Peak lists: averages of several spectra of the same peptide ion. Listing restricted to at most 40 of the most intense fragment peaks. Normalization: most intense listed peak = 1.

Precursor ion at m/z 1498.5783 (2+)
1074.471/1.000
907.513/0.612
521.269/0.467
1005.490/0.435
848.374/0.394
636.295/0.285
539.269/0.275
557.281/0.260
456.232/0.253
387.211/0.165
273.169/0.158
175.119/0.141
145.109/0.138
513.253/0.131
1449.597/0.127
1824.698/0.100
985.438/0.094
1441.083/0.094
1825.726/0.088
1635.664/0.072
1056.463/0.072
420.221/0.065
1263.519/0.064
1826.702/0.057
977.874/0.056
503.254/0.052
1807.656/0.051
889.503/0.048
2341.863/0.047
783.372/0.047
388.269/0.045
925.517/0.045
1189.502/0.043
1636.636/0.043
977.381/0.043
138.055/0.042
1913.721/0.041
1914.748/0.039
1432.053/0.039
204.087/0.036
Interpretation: [iTRAQ4plex]-QNS[Phospho]TPESDYDNTAC[Carbamidomethyl]DPEPDDTGSTR
Probability correct: 0.80
Alternative assignments: [iTRAQ4plex]-QNST[Phospho]PESDYDNTAC[Carbamidomethyl]DPEPDDTGSTR [0.15]
The site of the modification is ambiguous.
Source protein: ARF GTPase-activating protein GIT2 (Git2, Q9JLQ2)
Species: Mus musculus
Ions assigned under the best match:
175.12: y1 +R
420.22: y4 +GST
521.27: y5 +T
636.30: y6 +D
848.37: y8 +PD
1074.47: y10 +PE
1189.50: y11 +D
1635.66: y15
273.17: b1 +[iTRAQ4plex]-Q
387.21: b2 +N
1807.66: b14
503.25: y5-H2O
1056.46: y10-H2O
456.23: b3-H3PO4
557.28: b4-H3PO4
783.37: b6-H3PO4
985.44: b8-H3PO4
1263.52: b10-H3PO4
1824.70: b15-H3PO4
1449.60: parent-H3PO4++
145.11: whole tag
1825.73: b15-H3PO4 isotope
1826.70: b15-H3PO4 2nd isotope

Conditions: The sample was sourced from Mus musculus. Frag. method: HCD.